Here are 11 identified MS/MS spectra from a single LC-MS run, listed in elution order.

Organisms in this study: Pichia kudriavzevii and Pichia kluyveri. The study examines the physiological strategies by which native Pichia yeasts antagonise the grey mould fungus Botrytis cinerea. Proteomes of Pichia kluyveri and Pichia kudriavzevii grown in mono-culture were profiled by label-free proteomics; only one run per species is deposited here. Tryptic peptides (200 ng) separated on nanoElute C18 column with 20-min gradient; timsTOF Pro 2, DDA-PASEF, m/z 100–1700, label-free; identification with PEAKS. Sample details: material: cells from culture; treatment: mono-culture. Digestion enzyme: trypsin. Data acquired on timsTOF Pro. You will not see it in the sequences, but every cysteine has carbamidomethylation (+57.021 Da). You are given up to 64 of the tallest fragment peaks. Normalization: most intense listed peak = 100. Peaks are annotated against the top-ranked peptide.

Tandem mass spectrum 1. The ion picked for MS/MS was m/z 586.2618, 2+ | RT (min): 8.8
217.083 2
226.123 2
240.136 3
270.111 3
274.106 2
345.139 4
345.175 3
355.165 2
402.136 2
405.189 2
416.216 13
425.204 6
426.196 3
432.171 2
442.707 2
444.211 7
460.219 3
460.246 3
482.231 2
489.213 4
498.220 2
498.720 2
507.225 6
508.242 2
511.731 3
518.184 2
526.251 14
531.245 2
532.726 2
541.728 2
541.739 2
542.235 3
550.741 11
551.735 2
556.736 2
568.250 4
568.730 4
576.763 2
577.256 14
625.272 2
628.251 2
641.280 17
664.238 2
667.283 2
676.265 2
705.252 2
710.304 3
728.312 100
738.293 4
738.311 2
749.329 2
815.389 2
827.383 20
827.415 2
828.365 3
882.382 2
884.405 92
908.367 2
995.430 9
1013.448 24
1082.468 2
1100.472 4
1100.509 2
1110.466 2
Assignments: 425.204 [y3 +YDK] | 526.251 [y4 +T] | 641.280 [y5 +D] | 728.312 [y6 +S] | 827.383 [y7 +V] | 884.405 [y8 +G] | 442.707 [y8²⁺] | 1013.448 [y9 +E] | 507.225 [y9²⁺] | 1100.472 [y10 +S] | 550.741 [y10²⁺] | 345.139 [b4] | 444.211 [b5 +V] | 531.245 [b6 +S] | 508.242 [y4-H2O] | 710.304 [y6-H2O] | 405.189 [y7-H2O²⁺] | 995.430 [y9-H2O] | 498.220 [y9-H2O²⁺] | 498.720 [y9-NH3²⁺] | 1082.468 [y10-H2O] | 541.739 [y10-H2O²⁺] | 542.235 [y10-NH3²⁺] | 270.111 [b3-H2O] | 426.196 [b5-H2O] | 628.251 [b7-H2O] | 416.216 [a5] | 577.256 [prec-H2O²⁺] | 217.083 [internal SE] | 274.106 [internal SEG]
Assignment: ASEGVSDTYDK 0.99
Share of listed intensity explained: 83%
Precursor neutral mass: 1170.509 Da
Stretches of unproven order: Y9-K11

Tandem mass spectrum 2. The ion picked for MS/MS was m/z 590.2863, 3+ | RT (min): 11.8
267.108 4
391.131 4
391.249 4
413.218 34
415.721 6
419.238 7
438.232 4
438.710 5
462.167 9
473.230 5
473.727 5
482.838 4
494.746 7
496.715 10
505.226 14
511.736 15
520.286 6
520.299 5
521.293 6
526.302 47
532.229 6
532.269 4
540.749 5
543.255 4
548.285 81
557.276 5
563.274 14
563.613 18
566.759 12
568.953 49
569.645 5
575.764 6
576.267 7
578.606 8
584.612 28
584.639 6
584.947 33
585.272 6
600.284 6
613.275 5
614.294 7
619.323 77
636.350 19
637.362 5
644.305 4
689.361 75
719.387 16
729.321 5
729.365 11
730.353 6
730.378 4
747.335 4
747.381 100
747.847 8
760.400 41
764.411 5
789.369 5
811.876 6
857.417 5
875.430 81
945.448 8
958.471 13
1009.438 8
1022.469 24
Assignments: 413.218 [y3 +HEK] | 526.302 [y4 +L] | 689.361 [y5 +Y] | 760.400 [y6 +A] | 875.430 [y7 +D] | 1022.469 [y8 +M[+15.9949]] | 511.736 [y8²⁺] | 575.764 [y9²⁺ +Q] | 419.238 [b3 +RYV] | 548.285 [b4 +E] | 619.323 [b5 +A] | 747.381 [b6 +Q] | 1009.438 [b8 +M[+15.9949]D] | 505.226 [b8²⁺] | 540.749 [b9²⁺ +A] | 747.335 [b12²⁺ +YLH] | 811.876 [b13²⁺ +E] | 857.417 [y7-H2O] | 958.471 [y8-CH4SO] | 566.759 [y9-H2O²⁺] | 729.365 [b6-H2O] | 730.353 [b6-NH3] | 438.710 [b7-H2O²⁺] | 945.448 [b8-CH4SO] | 496.715 [b8-NH3²⁺] | 532.229 [b9-NH3²⁺] | 613.275 [b10-H2O²⁺] | 391.249 [a3] | 520.286 [a4] | 719.387 [a6] | 568.953 [prec-CH4SO³⁺] | 584.612 [prec-NH3³⁺] | 267.108 [internal HE] | 391.131 [internal QM[+15.9949]D] | 462.167 [internal AQM[+15.9949]D] | 543.255 [internal YLHE] | 576.267 [y9²⁺ iso1] | 584.947 [prec-NH3³⁺ iso1]
Assignment: RYVEAQM[+15.9949]DAYLHEK 0.99
Share of listed intensity explained: 83%
Precursor neutral mass: 1767.837 Da
Stretches of unproven order: R1-V3

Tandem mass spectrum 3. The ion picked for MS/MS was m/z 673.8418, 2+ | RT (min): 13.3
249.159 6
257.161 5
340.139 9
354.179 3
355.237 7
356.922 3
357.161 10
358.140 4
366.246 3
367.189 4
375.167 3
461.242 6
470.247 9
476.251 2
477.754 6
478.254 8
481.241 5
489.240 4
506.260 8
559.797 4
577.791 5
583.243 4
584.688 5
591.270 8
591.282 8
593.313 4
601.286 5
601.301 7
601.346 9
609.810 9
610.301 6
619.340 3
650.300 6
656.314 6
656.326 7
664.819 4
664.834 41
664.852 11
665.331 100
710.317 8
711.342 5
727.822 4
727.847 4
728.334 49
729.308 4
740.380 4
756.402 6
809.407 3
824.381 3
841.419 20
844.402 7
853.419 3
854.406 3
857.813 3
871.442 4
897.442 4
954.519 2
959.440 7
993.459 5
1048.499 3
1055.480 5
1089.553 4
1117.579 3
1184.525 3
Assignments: 476.251 [y4] | 591.270 [y5 +D] | 728.334 [y6 +H] | 841.419 [y7 +L] | 954.519 [y8 +L] | 477.754 [y8²⁺] | 1117.579 [y9 +Y] | 609.810 [y10²⁺ +T] | 506.260 [b4] | 619.340 [b5 +L] | 756.402 [b6 +H] | 871.442 [b7 +D] | 257.161 [y2-H2O] | 710.317 [y6-H2O] | 824.381 [y7-NH3] | 601.301 [y10-NH3²⁺] | 375.167 [b3-H2O] | 489.240 [b4-NH3] | 601.346 [b5-H2O] | 853.419 [b7-H2O] | 854.406 [b7-NH3] | 1055.480 [b9-NH3] | 664.834 [prec-H2O²⁺] | 665.331 [prec-NH3²⁺]
Assignment: QTYLLHDSNQK 0.99
Share of listed intensity explained: 60%
Precursor neutral mass: 1345.669 Da
Stretches of unproven order: S8-K11

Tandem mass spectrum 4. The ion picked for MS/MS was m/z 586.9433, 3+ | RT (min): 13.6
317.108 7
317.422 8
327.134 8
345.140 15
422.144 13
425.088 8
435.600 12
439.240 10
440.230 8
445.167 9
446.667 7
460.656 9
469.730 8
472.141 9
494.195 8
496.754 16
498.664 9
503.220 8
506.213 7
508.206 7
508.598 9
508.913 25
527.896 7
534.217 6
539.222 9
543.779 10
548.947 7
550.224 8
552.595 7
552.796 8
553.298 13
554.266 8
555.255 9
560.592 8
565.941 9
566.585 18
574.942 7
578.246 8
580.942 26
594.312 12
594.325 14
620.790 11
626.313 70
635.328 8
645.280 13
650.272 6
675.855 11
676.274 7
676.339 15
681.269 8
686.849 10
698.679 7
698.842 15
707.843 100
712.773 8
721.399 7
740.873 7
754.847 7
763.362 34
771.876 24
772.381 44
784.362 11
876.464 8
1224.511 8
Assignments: 876.464 [y8] | 552.796 [y10²⁺ +ID] | 626.313 [y11²⁺ +M[+15.9949]] | 707.843 [y12²⁺ +Y] | 771.876 [y13²⁺ +Q] | 345.140 [b3 +DTQ] | 508.206 [b4 +Y] | 539.222 [b9²⁺] | 721.399 [y7-H2O] | 594.312 [y11-CH4SO²⁺] | 698.842 [y12-H2O²⁺] | 763.362 [y13-NH3²⁺] | 327.134 [b3-H2O] | 580.942 [prec-H2O³⁺] | 772.381 [y13²⁺ iso1]
Assignment: DTQYM[+15.9949]IDHGVEVAHK 0.90
Share of listed intensity explained: 45%
Precursor neutral mass: 1757.808 Da
Stretches of unproven order: D1-T2, I6-D7, H8-G9, V10-K15

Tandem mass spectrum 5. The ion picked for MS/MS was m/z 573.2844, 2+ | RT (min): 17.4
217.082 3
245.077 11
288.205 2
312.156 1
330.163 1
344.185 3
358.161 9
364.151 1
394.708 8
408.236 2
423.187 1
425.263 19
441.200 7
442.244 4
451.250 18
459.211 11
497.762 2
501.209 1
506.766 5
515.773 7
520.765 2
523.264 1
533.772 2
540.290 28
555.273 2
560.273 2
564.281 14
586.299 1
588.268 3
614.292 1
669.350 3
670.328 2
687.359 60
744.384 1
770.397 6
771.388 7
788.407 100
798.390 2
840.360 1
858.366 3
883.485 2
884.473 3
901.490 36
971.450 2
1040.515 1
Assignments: 288.205 [y2 +LR] | 425.263 [y3 +H] | 540.290 [y4 +D] | 687.359 [y5 +F] | 344.185 [y5²⁺] | 788.407 [y6 +T] | 394.708 [y6²⁺] | 901.490 [y7 +L] | 451.250 [y7²⁺] | 515.773 [y8²⁺ +E] | 245.077 [b2 +DE] | 358.161 [b3 +L] | 459.211 [b4 +T] | 858.366 [b7 +FDH] | 971.450 [b8 +L] | 408.236 [y3-NH3] | 523.264 [y4-NH3] | 669.350 [y5-H2O] | 670.328 [y5-NH3] | 770.397 [y6-H2O] | 771.388 [y6-NH3] | 883.485 [y7-H2O] | 884.473 [y7-NH3] | 442.244 [y7-H2O²⁺] | 506.766 [y8-H2O²⁺] | 441.200 [b4-H2O] | 588.268 [b5-H2O] | 840.360 [b7-H2O] | 217.082 [a2] | 330.163 [a3] | 564.281 [prec-H2O²⁺] | 364.151 [internal TFD] | 501.209 [internal TFDH]
Assignment: DELTFDHLR 0.99
Share of listed intensity explained: 96%
Precursor neutral mass: 1144.554 Da
Stretches of unproven order: none

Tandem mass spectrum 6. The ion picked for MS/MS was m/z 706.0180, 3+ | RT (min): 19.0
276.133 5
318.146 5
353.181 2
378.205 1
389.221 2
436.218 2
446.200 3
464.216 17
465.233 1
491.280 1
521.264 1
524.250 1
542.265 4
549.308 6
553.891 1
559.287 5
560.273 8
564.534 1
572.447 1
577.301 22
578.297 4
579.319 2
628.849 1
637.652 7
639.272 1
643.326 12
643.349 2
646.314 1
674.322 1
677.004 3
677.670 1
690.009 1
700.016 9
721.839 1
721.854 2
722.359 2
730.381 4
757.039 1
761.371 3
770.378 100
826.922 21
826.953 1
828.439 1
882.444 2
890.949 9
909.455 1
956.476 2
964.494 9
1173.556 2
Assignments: 730.381 [y6] | 721.854 [y13²⁺] | 770.378 [y14²⁺ +P] | 826.922 [y15²⁺ +I] | 890.949 [y16²⁺ +Q] | 964.494 [y17²⁺ +F] | 643.326 [y17³⁺] | 677.004 [y18³⁺ +T] | 464.216 [b4] | 577.301 [b5 +I] | 761.371 [y14-H2O²⁺] | 882.444 [y16-NH3²⁺] | 318.146 [b3-H2O] | 559.287 [b5-H2O] | 560.273 [b5-NH3] | 549.308 [a5] | 700.016 [prec-H2O³⁺] | 389.221 [internal FQI] | 722.359 [y13²⁺ iso1]
Assignment: STFQIPSSSSNHIVTYYGK 0.90
Share of listed intensity explained: 81%
Precursor neutral mass: 2115.032 Da
Stretches of unproven order: S7-I13, V14-K19

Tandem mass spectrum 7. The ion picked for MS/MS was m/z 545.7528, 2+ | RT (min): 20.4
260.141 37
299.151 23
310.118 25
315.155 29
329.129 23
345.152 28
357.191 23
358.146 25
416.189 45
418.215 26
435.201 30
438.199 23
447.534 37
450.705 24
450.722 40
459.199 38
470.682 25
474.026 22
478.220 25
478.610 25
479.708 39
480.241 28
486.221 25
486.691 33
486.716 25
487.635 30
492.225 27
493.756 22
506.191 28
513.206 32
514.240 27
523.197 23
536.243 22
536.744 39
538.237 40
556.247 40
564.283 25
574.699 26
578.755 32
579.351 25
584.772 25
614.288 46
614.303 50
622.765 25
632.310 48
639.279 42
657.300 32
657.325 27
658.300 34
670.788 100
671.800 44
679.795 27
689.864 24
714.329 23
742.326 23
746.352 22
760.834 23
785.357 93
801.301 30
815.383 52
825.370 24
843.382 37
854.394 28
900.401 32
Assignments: 632.310 [y6] | 746.352 [y7 +N] | 345.152 [b3 +TWG] | 459.199 [b4 +N] | 556.247 [b5 +P] | 657.300 [b6 +T] | 843.382 [b7 +W] | 900.401 [b8 +G] | 416.189 [y4-H2O] | 614.288 [y6-H2O] | 785.357 [y8-H2O] | 538.237 [b5-H2O] | 639.279 [b6-H2O] | 825.370 [b7-H2O] | 260.141 [a2] | 815.383 [a7] | 536.744 [prec-H2O²⁺]
Assignment: TWGNPTWGTA 0.98
Share of listed intensity explained: 34%
Precursor neutral mass: 1089.491 Da
Stretches of unproven order: T1-G3, T9-A10

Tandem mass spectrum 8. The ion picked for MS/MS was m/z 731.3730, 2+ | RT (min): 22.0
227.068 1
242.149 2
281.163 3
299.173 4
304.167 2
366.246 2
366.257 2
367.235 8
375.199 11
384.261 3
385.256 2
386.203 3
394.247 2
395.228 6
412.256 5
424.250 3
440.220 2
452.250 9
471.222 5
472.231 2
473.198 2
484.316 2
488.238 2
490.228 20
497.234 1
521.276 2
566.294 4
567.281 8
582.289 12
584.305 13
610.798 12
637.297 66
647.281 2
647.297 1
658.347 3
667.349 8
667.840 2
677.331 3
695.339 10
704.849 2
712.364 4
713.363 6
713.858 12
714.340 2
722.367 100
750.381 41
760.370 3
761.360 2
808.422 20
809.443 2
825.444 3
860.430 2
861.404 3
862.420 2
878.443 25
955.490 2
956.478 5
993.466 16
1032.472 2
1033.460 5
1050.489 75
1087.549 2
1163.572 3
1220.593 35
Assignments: 304.167 [y2 +ER] | 375.199 [y3 +A] | 490.228 [y4 +D] | 637.297 [y5 +F] | 750.381 [y6 +I] | 878.443 [y7 +Q] | 993.466 [y8 +D] | 497.234 [y8²⁺] | 1050.489 [y9 +G] | 1163.572 [y10 +L] | 582.289 [y10²⁺] | 1220.593 [y11 +G] | 610.798 [y11²⁺] | 667.349 [y12²⁺ +L] | 242.149 [b2 +QL] | 299.173 [b3 +G] | 412.256 [b4 +L] | 584.305 [b6 +GD] | 712.364 [b7 +Q] | 825.444 [b8 +I] | 1087.549 [b10 +FD] | 473.198 [y4-NH3] | 860.430 [y7-H2O] | 861.404 [y7-NH3] | 488.238 [y8-H2O²⁺] | 1032.472 [y9-H2O] | 1033.460 [y9-NH3] | 658.347 [y12-H2O²⁺] | 281.163 [b3-H2O] | 394.247 [b4-H2O] | 395.228 [b4-NH3] | 452.250 [b5-NH3] | 566.294 [b6-H2O] | 567.281 [b6-NH3] | 695.339 [b7-NH3] | 808.422 [b8-NH3] | 955.490 [b9-NH3] | 384.261 [a4] | 722.367 [prec-H2O²⁺]
Assignment: QLGLGDQIFDAER 0.99
Share of listed intensity explained: 88%
Precursor neutral mass: 1460.731 Da
Stretches of unproven order: E12-R13

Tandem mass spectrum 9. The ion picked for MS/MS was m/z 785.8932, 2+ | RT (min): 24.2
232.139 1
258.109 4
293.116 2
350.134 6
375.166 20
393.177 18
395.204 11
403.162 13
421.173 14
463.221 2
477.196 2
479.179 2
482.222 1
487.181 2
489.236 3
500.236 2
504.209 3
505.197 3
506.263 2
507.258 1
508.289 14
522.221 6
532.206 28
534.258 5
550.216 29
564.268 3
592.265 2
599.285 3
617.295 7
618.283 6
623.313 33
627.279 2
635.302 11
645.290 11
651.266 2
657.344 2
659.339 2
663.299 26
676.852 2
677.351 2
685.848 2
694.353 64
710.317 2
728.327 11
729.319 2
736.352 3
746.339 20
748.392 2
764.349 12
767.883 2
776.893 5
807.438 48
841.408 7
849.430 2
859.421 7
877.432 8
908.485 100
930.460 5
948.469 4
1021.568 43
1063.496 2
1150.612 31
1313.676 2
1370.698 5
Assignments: 232.139 [y2 +GR] | 395.204 [y3 +Y] | 508.289 [y4 +L] | 623.313 [y5 +D] | 694.353 [y6 +A] | 807.438 [y7 +L] | 908.485 [y8 +T] | 1021.568 [y9 +I] | 1150.612 [y10 +E] | 1313.676 [y11 +Y] | 657.344 [y11²⁺] | 1370.698 [y12 +G] | 685.848 [y12²⁺] | 258.109 [b3 +EAG] | 421.173 [b4 +Y] | 550.216 [b5 +E] | 663.299 [b6 +I] | 764.349 [b7 +T] | 877.432 [b8 +L] | 948.469 [b9 +A] | 1063.496 [b10 +D] | 676.852 [y12-H2O²⁺] | 403.162 [b4-H2O] | 532.206 [b5-H2O] | 645.290 [b6-H2O] | 746.339 [b7-H2O] | 859.421 [b8-H2O] | 930.460 [b9-H2O] | 393.177 [a4] | 522.221 [a5] | 635.302 [a6] | 736.352 [a7] | 776.893 [prec-H2O²⁺] | 293.116 [internal YE] | 350.134 [internal GYE] | 463.221 [internal GYEI] | 677.351 [y12-H2O²⁺ iso1]
Assignment: EAGYEITLADLYGR 0.99
Share of listed intensity explained: 85%
Precursor neutral mass: 1569.772 Da
Stretches of unproven order: E1-A2, G13-R14

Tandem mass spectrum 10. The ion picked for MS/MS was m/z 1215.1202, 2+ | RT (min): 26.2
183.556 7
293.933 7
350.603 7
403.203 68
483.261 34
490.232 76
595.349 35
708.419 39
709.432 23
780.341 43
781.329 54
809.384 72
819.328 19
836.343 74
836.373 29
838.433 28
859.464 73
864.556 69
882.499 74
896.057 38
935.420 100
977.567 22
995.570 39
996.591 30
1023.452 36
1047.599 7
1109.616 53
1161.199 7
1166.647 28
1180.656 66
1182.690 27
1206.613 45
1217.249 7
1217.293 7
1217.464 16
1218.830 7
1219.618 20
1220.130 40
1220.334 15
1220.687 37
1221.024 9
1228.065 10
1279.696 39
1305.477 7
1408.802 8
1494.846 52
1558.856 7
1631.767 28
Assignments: 403.203 [y3 +NNR] | 490.232 [y4 +S] | 836.343 [y8] | 935.420 [y9 +V] | 595.349 [b6] | 708.419 [b7 +L] | 882.499 [b9 +SS] | 995.570 [b10 +L] | 1109.616 [b11 +N] | 1180.656 [b12 +A] | 1494.846 [b15 +VQS] | 819.328 [y8-NH3] | 809.384 [y16-NH3²⁺] | 977.567 [b10-H2O] | 1206.613 [prec-NH3²⁺]
Assignment: IPVDGLLSSLNAVQSVGSSDSNNR 0.85; PIVDGLLSSLNAVQSVGSSDSNNR 0.05
Two adjacent residues could be the other way round.
Share of listed intensity explained: 51%
Precursor neutral mass: 2428.226 Da
Stretches of unproven order: I1-L6, V13-S15, G17-D20, N22-R24

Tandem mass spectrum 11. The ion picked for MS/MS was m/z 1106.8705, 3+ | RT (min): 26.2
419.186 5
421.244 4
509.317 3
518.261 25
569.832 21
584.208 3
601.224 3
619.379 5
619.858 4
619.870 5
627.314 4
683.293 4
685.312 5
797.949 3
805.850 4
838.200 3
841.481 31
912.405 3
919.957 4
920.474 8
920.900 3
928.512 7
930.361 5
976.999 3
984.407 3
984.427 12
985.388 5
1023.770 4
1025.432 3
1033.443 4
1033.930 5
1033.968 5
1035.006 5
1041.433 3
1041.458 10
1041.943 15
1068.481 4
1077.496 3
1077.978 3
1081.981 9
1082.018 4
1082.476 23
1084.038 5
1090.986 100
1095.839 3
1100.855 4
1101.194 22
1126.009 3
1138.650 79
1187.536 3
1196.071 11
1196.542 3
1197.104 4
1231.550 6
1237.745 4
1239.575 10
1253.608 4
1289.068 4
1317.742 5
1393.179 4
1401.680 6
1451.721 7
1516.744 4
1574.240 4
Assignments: 419.186 [y3 +EDR] | 518.261 [y4 +V] | 841.481 [y7 +PLL] | 421.244 [y7²⁺] | 928.512 [y8 +S] | 1138.650 [y10 +PL] | 569.832 [y10²⁺] | 1197.104 [y22²⁺] | 805.850 [b15²⁺] | 984.427 [b18²⁺ +DNQ] | 1041.433 [b19²⁺ +N] | 1090.986 [b20²⁺ +V] | 1196.071 [b22²⁺ +PL] | 1239.575 [b23²⁺ +S] | 1081.981 [b20-H2O²⁺] | 1082.476 [b20-NH3²⁺] | 1187.536 [b22-NH3²⁺] | 1100.855 [prec-H2O³⁺] | 1101.194 [prec-NH3³⁺]
Assignment: NMISDHDLNLVDGGEDNQNVPLSPLLVEDR 0.90
Share of listed intensity explained: 65%
Precursor neutral mass: 3317.590 Da
Stretches of unproven order: N1-L8, N9-E15, D16-Q18, P21-L22, P24-L26, E28-R30